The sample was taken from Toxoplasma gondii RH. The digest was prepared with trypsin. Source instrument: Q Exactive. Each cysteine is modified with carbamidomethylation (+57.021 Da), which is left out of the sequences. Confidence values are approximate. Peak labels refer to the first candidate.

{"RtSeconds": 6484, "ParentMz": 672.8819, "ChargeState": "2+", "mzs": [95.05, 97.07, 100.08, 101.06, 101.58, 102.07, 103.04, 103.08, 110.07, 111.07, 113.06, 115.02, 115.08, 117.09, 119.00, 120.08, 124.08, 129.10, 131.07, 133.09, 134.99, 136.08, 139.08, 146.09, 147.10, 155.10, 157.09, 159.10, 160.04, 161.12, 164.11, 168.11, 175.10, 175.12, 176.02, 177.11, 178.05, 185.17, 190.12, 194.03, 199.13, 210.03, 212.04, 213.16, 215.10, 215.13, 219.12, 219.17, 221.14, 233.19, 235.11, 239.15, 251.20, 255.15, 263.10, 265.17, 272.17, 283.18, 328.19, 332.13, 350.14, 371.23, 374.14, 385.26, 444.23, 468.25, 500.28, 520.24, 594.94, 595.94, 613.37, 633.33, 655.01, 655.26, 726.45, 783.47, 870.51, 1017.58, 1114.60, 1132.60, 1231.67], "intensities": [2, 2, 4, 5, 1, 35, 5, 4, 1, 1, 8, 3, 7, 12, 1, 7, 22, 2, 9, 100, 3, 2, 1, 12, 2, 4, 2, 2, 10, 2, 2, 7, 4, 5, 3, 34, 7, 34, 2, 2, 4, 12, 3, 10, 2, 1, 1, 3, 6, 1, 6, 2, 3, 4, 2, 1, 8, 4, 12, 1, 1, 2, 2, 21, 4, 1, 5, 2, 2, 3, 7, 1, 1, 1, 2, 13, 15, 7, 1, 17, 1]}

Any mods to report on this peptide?
No, there is none to report.

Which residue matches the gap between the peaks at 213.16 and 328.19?
The gap equals 115.03 and corresponds to aspartate (D), which has a residue mass of 115.03.

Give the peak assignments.
175.12  y1 +R
272.17  y2 +P
385.26  y3 +L
500.28  y4 +D
613.37  y5 +L
726.45  y6 +L
783.47  y7 +G
870.51  y8 +S
1017.58  y9 +F
1132.60  y10 +D
1231.67  y11 +V
213.16  b2 +IV
328.19  b3 +D
255.15  y2-NH3
1114.60  y10-H2O
185.17  a2
332.13  internal DFS-H2O
350.14  internal DFS
371.23  internal SGLL
120.08  imm(F)

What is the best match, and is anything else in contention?
IVDFSGLLDLPR
Reliability: 99%

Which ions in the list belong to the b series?
b2 and b3.